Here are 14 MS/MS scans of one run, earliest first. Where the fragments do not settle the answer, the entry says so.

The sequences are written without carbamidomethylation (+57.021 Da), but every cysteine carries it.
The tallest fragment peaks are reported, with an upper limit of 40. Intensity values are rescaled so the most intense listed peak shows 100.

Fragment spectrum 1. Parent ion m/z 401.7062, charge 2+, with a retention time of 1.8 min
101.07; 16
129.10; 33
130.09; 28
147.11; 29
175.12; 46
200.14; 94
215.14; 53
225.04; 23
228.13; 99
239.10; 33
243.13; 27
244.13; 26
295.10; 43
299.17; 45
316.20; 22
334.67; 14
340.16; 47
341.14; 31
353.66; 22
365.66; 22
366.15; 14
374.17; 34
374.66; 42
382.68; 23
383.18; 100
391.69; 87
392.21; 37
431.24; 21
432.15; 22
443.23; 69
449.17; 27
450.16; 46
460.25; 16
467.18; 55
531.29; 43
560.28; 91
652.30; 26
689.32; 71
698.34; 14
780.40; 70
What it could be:
1. IEEAGQR, probability 0.75
Measured neutral mass: 801.398 Da
Interpreted peaks:
101.07; 16 <immonium Q>
129.10; 33 <?>
130.09; 28 <?>
147.11; 29 <?>
175.12; 46 <y1>
200.14; 94 <?>
215.14; 53 <a2>
225.04; 23 <?>
228.13; 99 <?>
239.10; 33 <?>
243.13; 27 <b2>
244.13; 26 <?>
295.10; 43 <?>
299.17; 45 <?>
316.20; 22 <?>
334.67; 14 <?>
340.16; 47 <?>
341.14; 31 <?>
353.66; 22 <?>
365.66; 22 <?>
366.15; 14 <?>
374.17; 34 <?>
374.66; 42 <?>
382.68; 23 <?>
383.18; 100 <?>
391.69; 87 <?>
392.21; 37 <?>
431.24; 21 <y4>
432.15; 22 <?>
443.23; 69 <?>
449.17; 27 <?>
450.16; 46 <?>
460.25; 16 <?>
467.18; 55 <?>
531.29; 43 <?>
560.28; 91 <y5>
652.30; 26 <?>
689.32; 71 <y6>
698.34; 14 <?>
780.40; 70 <?>

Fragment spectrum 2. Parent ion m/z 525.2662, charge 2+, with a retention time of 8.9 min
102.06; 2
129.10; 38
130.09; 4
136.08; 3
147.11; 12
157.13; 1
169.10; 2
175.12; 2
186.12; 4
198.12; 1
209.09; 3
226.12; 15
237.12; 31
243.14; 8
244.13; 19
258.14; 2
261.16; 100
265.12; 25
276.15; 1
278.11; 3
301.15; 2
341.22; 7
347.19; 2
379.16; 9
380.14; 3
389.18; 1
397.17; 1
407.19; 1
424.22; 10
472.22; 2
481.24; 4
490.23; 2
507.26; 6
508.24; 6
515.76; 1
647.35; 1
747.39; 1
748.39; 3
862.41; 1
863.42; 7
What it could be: unidentified
Measured neutral mass: 1048.518 Da

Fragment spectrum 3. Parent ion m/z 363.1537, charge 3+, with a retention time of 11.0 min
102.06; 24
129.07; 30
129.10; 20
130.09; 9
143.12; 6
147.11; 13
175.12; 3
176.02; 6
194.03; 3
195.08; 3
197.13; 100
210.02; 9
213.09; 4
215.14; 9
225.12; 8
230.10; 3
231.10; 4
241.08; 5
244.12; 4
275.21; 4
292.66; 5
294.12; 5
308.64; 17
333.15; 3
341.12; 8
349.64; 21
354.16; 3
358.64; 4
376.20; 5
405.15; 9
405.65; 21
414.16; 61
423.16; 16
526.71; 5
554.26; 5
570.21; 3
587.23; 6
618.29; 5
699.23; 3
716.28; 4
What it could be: no peptide assigned
Measured neutral mass: 1086.439 Da

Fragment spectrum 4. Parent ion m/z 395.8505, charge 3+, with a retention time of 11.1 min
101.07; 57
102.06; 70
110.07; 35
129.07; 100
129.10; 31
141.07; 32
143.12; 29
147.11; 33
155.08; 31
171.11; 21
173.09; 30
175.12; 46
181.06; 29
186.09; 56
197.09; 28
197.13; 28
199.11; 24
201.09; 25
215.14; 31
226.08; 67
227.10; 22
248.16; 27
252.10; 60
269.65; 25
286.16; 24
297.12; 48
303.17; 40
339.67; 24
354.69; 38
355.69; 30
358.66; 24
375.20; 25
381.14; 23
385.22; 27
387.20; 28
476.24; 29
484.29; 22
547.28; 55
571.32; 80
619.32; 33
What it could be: no confident match
Measured neutral mass: 1184.530 Da

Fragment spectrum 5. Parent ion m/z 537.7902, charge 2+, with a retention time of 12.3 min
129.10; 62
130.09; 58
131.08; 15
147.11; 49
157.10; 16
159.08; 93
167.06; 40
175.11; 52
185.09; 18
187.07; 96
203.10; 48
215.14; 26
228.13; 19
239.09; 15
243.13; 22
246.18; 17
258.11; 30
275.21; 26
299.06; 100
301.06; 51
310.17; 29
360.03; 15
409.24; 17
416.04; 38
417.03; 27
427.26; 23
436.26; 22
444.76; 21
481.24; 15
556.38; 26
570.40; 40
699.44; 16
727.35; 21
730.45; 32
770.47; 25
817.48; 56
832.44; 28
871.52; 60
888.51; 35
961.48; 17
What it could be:
1. DAASSSPALKK, probability 0.80
Measured neutral mass: 1073.566 Da
Interpreted peaks:
129.10; 62 <y1-H2O>
130.09; 58 <y1-NH3>
131.08; 15 <?>
147.11; 49 <y1>
157.10; 16 <?>
159.08; 93 <a2>
167.06; 40 <?>
175.11; 52 <?>
185.09; 18 <?>
187.07; 96 <b2>
203.10; 48 <?>
215.14; 26 <?>
228.13; 19 <?>
239.09; 15 <?>
243.13; 22 <?>
246.18; 17 <?>
258.11; 30 <b3>
275.21; 26 <y2>
299.06; 100 <?>
301.06; 51 <?>
310.17; 29 <?>
360.03; 15 <?>
409.24; 17 <y8++>
416.04; 38 <?>
417.03; 27 <?>
427.26; 23 <?>
436.26; 22 <?>
444.76; 21 <y9++>
481.24; 15 <?>
556.38; 26 <y5>
570.40; 40 <?>
699.44; 16 <?>
727.35; 21 <?>
730.45; 32 <y7>
770.47; 25 <?>
817.48; 56 <y8>
832.44; 28 <?>
871.52; 60 <?>
888.51; 35 <y9>
961.48; 17 <?>

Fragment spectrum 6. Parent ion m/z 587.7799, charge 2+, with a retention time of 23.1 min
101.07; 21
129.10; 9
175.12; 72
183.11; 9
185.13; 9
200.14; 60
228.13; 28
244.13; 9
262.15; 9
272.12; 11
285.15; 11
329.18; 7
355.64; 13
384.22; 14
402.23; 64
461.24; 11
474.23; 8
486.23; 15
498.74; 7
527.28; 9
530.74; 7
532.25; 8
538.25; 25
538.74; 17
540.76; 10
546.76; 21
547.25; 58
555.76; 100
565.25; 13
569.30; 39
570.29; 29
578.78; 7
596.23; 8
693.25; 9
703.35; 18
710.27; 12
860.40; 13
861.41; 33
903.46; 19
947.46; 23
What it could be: no confident match
Measured neutral mass: 1173.545 Da

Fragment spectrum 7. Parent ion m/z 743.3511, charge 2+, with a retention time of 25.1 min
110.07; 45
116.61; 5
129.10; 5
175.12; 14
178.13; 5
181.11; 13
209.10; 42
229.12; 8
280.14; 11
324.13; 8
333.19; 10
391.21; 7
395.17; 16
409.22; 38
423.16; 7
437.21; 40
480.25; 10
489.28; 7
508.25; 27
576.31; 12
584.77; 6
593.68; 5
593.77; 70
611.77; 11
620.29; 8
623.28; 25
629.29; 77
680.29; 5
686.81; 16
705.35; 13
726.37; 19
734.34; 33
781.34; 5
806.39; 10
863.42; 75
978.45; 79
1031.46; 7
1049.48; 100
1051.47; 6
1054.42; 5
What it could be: not identified
Measured neutral mass: 1484.688 Da

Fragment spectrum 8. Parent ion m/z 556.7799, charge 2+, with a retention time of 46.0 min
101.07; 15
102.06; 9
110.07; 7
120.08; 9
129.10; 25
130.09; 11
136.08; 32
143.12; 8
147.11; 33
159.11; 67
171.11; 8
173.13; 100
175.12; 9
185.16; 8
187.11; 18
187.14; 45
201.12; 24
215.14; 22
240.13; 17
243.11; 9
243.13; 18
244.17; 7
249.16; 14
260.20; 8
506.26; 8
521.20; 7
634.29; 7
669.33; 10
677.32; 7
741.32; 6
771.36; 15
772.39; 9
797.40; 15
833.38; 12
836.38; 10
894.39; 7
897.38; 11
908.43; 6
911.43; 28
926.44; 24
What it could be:
1. TVNQYDMIK isolated at M+1, probability 0.85
Modified residues: none
Measured neutral mass: 1111.545 Da (M+1 peak)
Order not shown by the fragments: T1-V2, N3-Q4, D6-M7
Interpreted peaks:
101.07; 15 <immonium Q>
102.06; 9 <?>
110.07; 7 <?>
120.08; 9 <?>
129.10; 25 <y1-H2O>
130.09; 11 <y1-NH3>
136.08; 32 <immonium Y>
143.12; 8 <?>
147.11; 33 <y1>
159.11; 67 <?>
171.11; 8 <?>
173.13; 100 <a2>
175.12; 9 <?>
185.16; 8 <?>
187.11; 18 <?>
187.14; 45 <?>
201.12; 24 <b2>
215.14; 22 <?>
240.13; 17 <?>
243.11; 9 <?>
243.13; 18 <?>
244.17; 7 <?>
249.16; 14 <?>
260.20; 8 <y2>
506.26; 8 <y4>
521.20; 7 <internal NQYD>
634.29; 7 <?>
669.33; 10 <y5>
677.32; 7 <?>
741.32; 6 <?>
771.36; 15 <?>
772.39; 9 <?>
797.40; 15 <?>
833.38; 12 <?>
836.38; 10 <?>
894.39; 7 <y7-NH3>
897.38; 11 <?>
908.43; 6 <?>
911.43; 28 <y7>
926.44; 24 <?>

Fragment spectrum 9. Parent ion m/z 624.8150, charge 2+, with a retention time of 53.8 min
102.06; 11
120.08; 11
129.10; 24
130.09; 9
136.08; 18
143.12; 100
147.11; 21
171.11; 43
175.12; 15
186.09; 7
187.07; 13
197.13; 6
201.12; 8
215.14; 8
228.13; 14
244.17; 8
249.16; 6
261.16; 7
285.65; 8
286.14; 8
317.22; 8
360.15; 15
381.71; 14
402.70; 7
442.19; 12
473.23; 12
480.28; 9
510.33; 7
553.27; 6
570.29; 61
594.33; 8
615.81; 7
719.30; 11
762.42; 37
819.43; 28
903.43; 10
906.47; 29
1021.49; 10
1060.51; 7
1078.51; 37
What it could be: no reliable match
Measured neutral mass: 1247.615 Da

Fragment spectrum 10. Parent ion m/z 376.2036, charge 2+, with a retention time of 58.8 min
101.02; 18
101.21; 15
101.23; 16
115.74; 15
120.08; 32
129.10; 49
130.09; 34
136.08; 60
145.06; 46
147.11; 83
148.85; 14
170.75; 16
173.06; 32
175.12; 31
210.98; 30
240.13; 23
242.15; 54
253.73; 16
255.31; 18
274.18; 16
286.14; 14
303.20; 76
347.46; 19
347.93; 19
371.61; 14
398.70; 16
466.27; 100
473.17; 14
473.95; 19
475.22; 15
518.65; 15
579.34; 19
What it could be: unidentified
Measured neutral mass: 750.393 Da

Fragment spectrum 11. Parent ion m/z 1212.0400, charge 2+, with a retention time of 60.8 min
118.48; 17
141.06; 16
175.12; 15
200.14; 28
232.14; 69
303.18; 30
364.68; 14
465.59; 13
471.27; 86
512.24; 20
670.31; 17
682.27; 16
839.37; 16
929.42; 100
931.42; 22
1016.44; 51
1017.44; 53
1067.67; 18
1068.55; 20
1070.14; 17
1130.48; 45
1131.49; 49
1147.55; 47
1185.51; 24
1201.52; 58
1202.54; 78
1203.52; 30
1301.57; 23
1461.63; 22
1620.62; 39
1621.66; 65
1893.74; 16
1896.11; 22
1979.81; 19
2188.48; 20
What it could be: no reliable match
Measured neutral mass: 2422.065 Da

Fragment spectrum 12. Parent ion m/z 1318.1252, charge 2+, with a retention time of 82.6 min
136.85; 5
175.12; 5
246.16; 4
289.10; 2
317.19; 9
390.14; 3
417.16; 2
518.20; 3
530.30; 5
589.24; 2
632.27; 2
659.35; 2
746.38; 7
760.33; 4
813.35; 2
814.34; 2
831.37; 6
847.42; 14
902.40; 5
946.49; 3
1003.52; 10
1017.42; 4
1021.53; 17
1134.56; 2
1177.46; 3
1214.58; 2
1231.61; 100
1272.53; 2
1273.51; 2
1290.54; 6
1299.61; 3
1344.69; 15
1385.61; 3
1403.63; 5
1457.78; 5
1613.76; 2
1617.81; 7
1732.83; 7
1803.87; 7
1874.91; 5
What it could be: unidentified
Measured neutral mass: 2634.236 Da

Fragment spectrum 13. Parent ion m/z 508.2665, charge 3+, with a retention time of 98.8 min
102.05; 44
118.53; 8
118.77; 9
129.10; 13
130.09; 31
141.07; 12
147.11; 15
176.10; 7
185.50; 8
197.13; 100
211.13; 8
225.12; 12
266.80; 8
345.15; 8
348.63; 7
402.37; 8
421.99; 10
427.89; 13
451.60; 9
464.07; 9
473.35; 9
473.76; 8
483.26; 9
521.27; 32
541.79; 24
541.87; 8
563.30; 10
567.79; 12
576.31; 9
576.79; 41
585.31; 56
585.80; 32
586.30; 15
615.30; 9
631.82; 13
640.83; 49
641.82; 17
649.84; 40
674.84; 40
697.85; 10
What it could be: no reliable match
Measured neutral mass: 1521.778 Da

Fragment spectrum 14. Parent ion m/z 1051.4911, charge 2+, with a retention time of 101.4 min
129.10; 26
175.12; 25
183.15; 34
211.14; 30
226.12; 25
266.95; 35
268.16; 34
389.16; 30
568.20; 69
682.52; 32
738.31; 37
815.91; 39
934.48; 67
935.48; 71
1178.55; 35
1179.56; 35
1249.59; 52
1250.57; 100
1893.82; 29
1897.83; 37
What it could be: none found
Measured neutral mass: 2100.968 Da

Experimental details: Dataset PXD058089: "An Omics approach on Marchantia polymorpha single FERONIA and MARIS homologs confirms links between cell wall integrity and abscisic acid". The origin of the sample is Marchantia polymorpha. The study compares Marchantia polymorpha knock-down mutants of the FERONIA homolog (Mpfer-1) and the MARIS homolog (Mpmri-1) with wild-type Tak-1 and Tak-2 by transcriptomics and proteomics. It asks how these cell wall integrity components regulate defense and abscisic acid responses. The proteins had been digested by trypsin. The spectra come from Q Exactive Plus, and fragmentation was by HCD.